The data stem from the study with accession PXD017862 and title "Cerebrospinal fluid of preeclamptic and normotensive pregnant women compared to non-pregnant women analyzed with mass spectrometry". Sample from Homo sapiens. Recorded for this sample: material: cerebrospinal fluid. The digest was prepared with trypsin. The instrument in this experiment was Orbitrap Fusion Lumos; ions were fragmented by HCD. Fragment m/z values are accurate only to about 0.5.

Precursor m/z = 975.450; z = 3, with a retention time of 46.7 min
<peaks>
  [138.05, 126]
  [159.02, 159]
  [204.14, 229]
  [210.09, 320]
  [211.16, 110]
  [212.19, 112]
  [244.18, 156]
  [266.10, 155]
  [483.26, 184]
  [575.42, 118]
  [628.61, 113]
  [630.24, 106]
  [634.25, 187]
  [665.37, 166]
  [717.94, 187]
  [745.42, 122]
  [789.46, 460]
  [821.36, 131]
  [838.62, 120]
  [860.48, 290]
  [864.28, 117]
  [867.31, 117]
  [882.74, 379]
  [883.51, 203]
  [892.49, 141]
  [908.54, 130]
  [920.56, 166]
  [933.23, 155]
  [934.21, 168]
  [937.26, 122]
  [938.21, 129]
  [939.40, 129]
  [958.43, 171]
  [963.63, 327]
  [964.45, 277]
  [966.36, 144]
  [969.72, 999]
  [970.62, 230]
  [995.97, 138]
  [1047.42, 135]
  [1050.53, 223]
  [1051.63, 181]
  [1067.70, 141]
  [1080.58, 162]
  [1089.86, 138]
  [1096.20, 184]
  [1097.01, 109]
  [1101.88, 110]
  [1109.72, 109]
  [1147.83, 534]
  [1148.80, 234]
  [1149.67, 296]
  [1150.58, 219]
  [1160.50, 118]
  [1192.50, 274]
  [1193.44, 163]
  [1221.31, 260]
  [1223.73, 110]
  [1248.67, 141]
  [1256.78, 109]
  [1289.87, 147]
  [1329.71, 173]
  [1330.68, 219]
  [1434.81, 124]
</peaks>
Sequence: HQEAQEACSSQGLILHGSGMLLPCGSDR, about even
Interpreted peaks: y6 (634.25); y8 (860.48); y12 (1192.50); y13 (1329.71); y13++ (665.37); y22++ (1101.88); b2 (266.10); b16++ (867.31); b18++ (939.40); b21++ (1089.86); b9-H2O (966.36); b15-H2O++ (789.46); b19-H2O++ (958.43); b21-H2O++ (1080.58); prec-H2O+++ (969.72); y12 isotope (1193.44)